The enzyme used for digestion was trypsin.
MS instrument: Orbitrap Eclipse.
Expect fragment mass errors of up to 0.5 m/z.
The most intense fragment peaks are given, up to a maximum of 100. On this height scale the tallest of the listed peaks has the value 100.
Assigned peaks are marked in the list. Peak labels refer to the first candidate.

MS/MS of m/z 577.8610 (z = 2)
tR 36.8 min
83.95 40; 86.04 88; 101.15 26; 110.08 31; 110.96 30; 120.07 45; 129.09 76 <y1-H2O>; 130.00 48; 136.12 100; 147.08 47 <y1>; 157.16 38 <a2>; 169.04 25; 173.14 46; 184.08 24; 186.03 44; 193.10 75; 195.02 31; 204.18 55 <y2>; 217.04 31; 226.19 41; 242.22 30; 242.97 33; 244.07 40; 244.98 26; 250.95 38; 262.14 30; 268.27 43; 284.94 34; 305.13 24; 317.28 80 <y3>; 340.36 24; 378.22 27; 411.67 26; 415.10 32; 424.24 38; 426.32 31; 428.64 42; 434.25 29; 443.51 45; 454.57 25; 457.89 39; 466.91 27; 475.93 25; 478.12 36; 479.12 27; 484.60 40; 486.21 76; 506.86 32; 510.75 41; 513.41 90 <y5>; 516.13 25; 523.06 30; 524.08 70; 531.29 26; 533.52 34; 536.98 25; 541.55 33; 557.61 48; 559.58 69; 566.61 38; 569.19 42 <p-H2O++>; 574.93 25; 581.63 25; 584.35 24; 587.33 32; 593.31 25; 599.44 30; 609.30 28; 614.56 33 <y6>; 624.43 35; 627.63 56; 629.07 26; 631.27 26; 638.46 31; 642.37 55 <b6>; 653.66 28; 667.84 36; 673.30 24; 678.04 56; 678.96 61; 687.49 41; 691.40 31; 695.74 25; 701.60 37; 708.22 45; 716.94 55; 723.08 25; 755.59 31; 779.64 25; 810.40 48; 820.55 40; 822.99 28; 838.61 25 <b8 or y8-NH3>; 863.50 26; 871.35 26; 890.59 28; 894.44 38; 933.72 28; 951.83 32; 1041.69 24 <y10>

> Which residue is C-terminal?
Lysine (K).

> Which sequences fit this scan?
IADKLTPVLGK
Match confidence: secure

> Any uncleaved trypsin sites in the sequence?
1: after K4.

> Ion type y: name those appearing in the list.
y1, y2, y3, y5, y6 and y10.

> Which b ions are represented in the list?
b6.

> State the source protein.
Ribosomal L1p/L10e family protein (TGME49_314750, A0A125YLK2), residues 239 to 249.